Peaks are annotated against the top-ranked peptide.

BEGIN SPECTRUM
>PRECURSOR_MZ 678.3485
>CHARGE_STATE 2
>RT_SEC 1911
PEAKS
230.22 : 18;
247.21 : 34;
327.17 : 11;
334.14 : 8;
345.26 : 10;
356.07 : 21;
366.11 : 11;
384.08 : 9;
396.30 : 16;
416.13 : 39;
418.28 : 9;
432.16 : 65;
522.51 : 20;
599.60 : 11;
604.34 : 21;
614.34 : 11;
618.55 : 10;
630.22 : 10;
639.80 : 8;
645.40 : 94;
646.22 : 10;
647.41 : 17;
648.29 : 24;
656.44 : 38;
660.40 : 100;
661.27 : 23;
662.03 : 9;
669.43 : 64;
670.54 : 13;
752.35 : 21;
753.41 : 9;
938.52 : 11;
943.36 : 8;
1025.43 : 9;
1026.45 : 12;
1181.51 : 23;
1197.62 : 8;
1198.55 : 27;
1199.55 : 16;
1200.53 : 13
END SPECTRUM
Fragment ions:
y3-NH3 396.30
b2 418.28
b4 604.34
precursor-H2O²⁺ 669.43
y6 752.35
y6+i 753.41
y8 938.52
b7 943.36
y9 1025.43
b8-H2O 1026.45
b9 1181.51
Candidate sequences:
  [TMT6plex]-TSGETTHTHR - high, 98%
PTMs: a TMT 6/10/11-plex tag on the N-terminus | Theoretical neutral mass: 1354.6792 Da | Explained intensity: 23% | Bond coverage: 5 of 9 | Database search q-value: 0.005 | Order not fixed by the main ion series: G3-E4, T5-H7, T8-H9

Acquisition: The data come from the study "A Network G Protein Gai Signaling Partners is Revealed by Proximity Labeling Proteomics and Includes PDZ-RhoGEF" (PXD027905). The sample originates from Homo sapiens. Digestion enzyme: trypsin. Instrument: Orbitrap Fusion; fragmentation: CID. Expect fragment mass errors of up to 0.5 m/z.